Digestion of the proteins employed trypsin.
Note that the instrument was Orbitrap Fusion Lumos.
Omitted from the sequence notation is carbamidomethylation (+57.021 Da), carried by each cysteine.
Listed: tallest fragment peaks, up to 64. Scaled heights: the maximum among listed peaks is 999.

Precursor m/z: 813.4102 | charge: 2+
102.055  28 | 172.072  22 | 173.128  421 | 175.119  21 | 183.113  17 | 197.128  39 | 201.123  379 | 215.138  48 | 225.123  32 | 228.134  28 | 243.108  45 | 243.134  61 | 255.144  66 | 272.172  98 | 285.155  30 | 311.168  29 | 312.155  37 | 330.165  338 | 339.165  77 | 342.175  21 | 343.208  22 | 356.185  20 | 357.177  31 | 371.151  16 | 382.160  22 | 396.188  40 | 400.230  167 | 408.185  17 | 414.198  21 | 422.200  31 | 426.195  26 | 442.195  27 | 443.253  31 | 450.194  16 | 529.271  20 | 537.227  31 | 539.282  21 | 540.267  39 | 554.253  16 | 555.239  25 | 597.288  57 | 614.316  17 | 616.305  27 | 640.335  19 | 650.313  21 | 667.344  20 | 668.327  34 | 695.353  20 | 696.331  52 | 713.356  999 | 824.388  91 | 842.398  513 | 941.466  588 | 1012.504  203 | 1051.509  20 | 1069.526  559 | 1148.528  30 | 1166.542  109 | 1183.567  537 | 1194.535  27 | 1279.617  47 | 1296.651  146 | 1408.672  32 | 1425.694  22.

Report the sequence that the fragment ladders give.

The precursor ion (m/z 813.4102, charge 2+) has a neutral mass of 1624.806 Da.

The y series goes from the C-terminus, and its starting value is water plus a proton (19.018):
y1 175.119: +156.101 = R
y2 272.172: +97.053 = P
y3 343.208: +71.036 = A
y4 400.230: +57.022 = G
y5 529.271: +129.041 = E
y6 616.305: +87.034 = S
y7 713.356: +97.051 = P
y8 842.398: +129.042 = E
y9 941.466: +99.068 = V
y10 1012.504: +71.038 = A
y11 1069.526: +57.022 = G
y12 1183.567: +114.041 = N
y13 1296.651: +113.084 = L/I
y14 1425.694: +129.043 = E
Remaining mass between the last y ion and MH+: 200.12 = a gap that could be L/I + S, or T + V

b ladder, starting at 1.007 for a proton, read from the N-terminus:
b2 201.123: +200.116 = a gap that could be L/I + S, or T + V
b3 330.165: +129.042 = E
b4 443.253: +113.088 = L/I
b6 614.316: +171.063 = a gap that could be G + N

Combined: <gap 200.116>ELNGAVEPSEGAPR. These steps give only the mass of each gap. I and L are not distinguished.

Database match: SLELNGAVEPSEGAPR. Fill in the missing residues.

SL weighs 200.116, for the gap of 200.116.
The whole peptide comes to 1624.806 Da, against 1624.806 measured.

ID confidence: confident, 99%
Assignments: immonium E 102.055; int(NG) 172.072; a2 173.128; y1 175.119; b2-H2O 183.113; b2 201.123; int(LE-CO) 215.138; int(LE-H2O) 225.123; int(LN) 228.134; int(NGA) 243.108; int(LE) 243.134; y2-NH3 255.144; y2 272.172; int(LNG) 285.155; b3-H2O 312.155; b3 330.165; int(ELN-H2O) 339.165; int(NGAV) 342.175; y3 343.208; int(ELN) 357.177; y4 400.230; int(ELNG) 414.198; int(PSEGA) 442.195; b4 443.253; y5 529.271; b5-H2O 539.282; b5-NH3 540.267; b6-NH3 597.288; b6 614.316; y6 616.305; b7-H2O 667.344; b7-NH3 668.327; y7-H2O 695.353; y7-NH3 696.331; y7 713.356; y8-H2O 824.388; y8 842.398; y9 941.466; y10 1012.504; y11-H2O 1051.509; y11 1069.526; y12-NH3 1166.542; y12 1183.567; y13-NH3 1279.617; y13 1296.651; y14-NH3 1408.672; y14 1425.694